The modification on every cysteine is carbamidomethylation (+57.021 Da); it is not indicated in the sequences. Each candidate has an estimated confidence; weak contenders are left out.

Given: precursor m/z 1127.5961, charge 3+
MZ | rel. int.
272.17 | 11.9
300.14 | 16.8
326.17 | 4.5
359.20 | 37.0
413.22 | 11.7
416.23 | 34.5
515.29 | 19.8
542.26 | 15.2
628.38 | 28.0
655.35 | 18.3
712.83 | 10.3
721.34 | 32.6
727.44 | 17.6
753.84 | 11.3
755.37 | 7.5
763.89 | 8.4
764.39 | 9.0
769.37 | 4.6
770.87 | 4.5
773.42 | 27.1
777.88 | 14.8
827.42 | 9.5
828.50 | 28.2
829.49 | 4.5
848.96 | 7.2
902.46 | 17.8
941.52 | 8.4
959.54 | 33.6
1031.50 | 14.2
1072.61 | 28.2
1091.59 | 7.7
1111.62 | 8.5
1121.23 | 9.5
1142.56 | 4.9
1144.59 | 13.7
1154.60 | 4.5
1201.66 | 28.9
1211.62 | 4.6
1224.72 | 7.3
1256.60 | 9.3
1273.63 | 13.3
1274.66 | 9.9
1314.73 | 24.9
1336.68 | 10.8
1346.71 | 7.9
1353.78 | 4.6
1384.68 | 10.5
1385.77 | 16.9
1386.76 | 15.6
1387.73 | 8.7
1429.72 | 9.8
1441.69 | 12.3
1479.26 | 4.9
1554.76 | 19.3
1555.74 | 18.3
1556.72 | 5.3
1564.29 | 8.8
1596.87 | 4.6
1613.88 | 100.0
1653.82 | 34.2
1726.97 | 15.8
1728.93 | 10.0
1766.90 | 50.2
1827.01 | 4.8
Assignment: VNLIGEHTDYNQGLVLPMALELMTVLVGSPR with an M+1 precursor
How sure: fairly confident
Formula: C150H247N39O45S2
Backbone bonds with an ion: 19 of 30
Measured neutral mass: 3379.766 Da (M+1 peak)
Residues whose order the peaks leave open: V1-Y10, P17-M18, P30-R31
Ion assignments:
- 272.17: y2
- 300.14: PMA internal
- 359.20: y3
- 413.22: LPMA internal
- 416.23: y4
- 515.29: y5
- 542.26: PMALE internal
- 628.38: y6
- 655.35: PMALEL internal
- 712.83: b13-NH3^2
- 721.34: b13^2
- 727.44: y7
- 769.37: b14-NH3^2
- 777.88: b14^2
- 827.42: b15^2
- 828.50: y8
- 941.52: y9-H2O
- 959.54: y9
- 1072.61: y10
- 1142.56: b10
- 1154.60: b21^2
- 1201.66: y11
- 1256.60: b11
- 1314.73: y12
- 1384.68: b12
- 1385.77: y13
- 1441.69: b13
- 1554.76: b14
- 1596.87: y15-NH3
- 1613.88: y15
- 1653.82: b15
- 1726.97: y16
- 1766.90: b16

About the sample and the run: Derived from Homo sapiens. Recorded for this sample: material: lung tissue; clinical group: adjacent non-malignant lung tissue; method: nanoLC-MS/MS, Q Exactive Plus, data-dependent, label-free. Protein cleavage by trypsin. Fragmented using HCD.